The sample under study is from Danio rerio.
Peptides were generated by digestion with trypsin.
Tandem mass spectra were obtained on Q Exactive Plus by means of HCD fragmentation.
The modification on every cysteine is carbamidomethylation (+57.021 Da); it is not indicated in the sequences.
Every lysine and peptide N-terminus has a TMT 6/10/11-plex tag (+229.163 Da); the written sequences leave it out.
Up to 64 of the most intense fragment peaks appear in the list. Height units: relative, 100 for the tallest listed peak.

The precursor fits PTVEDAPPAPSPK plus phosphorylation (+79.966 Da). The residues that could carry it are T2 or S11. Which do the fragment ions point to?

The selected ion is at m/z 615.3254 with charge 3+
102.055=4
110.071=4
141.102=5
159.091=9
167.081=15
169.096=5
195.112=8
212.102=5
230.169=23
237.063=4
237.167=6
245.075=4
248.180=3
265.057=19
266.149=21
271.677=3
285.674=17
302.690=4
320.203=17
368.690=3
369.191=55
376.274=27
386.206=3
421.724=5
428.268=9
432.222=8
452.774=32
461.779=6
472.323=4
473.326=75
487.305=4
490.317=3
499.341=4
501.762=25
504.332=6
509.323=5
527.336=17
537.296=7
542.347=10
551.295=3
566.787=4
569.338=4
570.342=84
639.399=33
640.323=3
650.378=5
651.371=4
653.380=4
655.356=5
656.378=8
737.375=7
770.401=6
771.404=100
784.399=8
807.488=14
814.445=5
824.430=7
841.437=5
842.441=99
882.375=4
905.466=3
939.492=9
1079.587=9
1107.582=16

The ions y(4)^2 at 369.191, b(5) at 771.404 and b(6) at 842.441 fit S11 and not T2. S11 is the modified position, so the peptide reads PTVEDAPPAPS(+79.97)PK.

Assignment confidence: 0.99
Peak identities: 102.055 is immonium E | 141.102 is int. AP-CO | 169.096 is int. AP | 195.112 is int. PP | 230.169 is tag ion | 237.063 is int. PS(+79.97)-CO | 237.167 is y(2)^2 | 245.075 is int. ED | 265.057 is int. PS(+79.97) | 266.149 is int. APP | 271.677 is y(3)-H3PO4^2 | 320.203 is y(4)-H3PO4^2 | 369.191 is y(4)^2 | 376.274 is y(1) | 428.268 is b(2) | 452.774 is y(7)-H3PO4^2 | 473.326 is y(2) | 499.341 is a(3) | 501.762 is y(7)^2 | 509.323 is b(3)-H2O | 527.336 is b(3) | 542.347 is y(3)-H3PO4 | 639.399 is y(4)-H3PO4 | 640.323 is y(3) | 656.378 is b(4) | 737.375 is y(4) | 771.404 is b(5) | 807.488 is y(6)-H3PO4 | 814.445 is a(6) | 824.430 is b(6)-H2O | 842.441 is b(6) | 905.466 is y(6) | 939.492 is b(7) | 1079.587 is a(9) | 1107.582 is b(9)